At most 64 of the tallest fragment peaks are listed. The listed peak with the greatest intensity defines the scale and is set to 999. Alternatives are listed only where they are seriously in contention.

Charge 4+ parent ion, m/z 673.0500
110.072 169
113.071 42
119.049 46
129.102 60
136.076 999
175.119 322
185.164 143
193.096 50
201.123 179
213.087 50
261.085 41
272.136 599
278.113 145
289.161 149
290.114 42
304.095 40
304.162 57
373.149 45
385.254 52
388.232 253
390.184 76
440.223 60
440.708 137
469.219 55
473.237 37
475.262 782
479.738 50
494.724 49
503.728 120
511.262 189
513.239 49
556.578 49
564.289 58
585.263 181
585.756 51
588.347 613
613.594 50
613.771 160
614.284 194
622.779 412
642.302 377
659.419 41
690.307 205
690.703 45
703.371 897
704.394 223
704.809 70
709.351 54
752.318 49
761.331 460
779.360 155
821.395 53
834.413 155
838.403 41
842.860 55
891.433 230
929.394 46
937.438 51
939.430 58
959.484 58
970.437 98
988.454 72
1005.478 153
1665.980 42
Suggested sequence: RDPAAMHTGSYGYNYNGMDLSVNR (prob. 99%)
Chemical formula: C113H169N35O38S2; Error: -3.7 ppm; Explained intensity: 80%; Bond coverage: 18 of 23; Protein: Homeobox protein Hox-B5 (HOXB5, P09067); Taxon: Homo sapiens; Precursor neutral mass: 2688.171 Da; Stretches of unproven order: R1-D2, P3-A4, S10-G12, Y13-N14
Matched peaks: 175.119 is y1 +R | 289.161 is y2 +N | 388.232 is y3 +V | 475.262 is y4 +S | 588.347 is y5 +L | 703.371 is y6 +D | 834.413 is y7 +M | 891.433 is y8 +G | 1005.478 is y9 +N | 272.136 is b2 +RD | 440.223 is b4 +PA | 511.262 is b5 +A | 642.302 is b6 +M | 779.360 is b7 +H | 390.184 is b7^2+ | 440.708 is b8^2+ +T | 937.438 is b9 +G | 469.219 is b9^2+ | 622.779 is b12^2+ +SYG | 761.331 is b14^2+ +YN | 842.860 is b15^2+ +Y | 988.454 is y9-17 | 494.724 is y9-17^2+ | 503.728 is b10-18^2+ | 585.263 is b11-18^2+ | 585.756 is b11-17^2+ | 613.771 is b12-18^2+ | 752.318 is b14-18^2+ | 201.123 is internal LS | 213.087 is internal DP | 278.113 is internal YN | 304.095 is internal GMD | 110.072 is immonium H | 136.076 is immonium Y

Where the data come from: The analysed material came from Homo sapiens. Fragmentation: HCD.